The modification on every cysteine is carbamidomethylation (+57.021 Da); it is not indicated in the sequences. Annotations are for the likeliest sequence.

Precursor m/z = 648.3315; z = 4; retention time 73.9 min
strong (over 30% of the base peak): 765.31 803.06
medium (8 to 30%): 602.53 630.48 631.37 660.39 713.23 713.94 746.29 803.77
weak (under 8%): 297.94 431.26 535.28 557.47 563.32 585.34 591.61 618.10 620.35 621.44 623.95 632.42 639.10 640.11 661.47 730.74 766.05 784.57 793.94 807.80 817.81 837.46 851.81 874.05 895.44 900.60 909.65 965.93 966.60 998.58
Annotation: 563.32 [y5]; 660.39 [y6]; 713.94 [y13(2+)]; 713.23 [y19(3+)]; 746.29 [y20(3+)]; 765.31 [y21(3+)]; 803.06 [y22(3+)]; 909.65 [b17(2+)]; 965.93 [b18(2+)]; 661.47 [y6 13C]
Sequence: ALIGVPEHISFTDLASQLPPSFGR + a potassium ion in place of a proton (+37.956 Da) (site open) (40%)
Neutral mass: 2589.297 Da

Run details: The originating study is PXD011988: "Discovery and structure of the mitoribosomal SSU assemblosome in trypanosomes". In terms of species, the sample is from Trypanosoma brucei brucei TREU927. The sample: strain: TREU927; material: affinity-purified mitoribosomal small subunit assembly intermediate. Protein digestion was performed with trypsin. Measured on LTQ Orbitrap Elite. Low-resolution MS/MS; allow 0.5 m/z on fragment masses.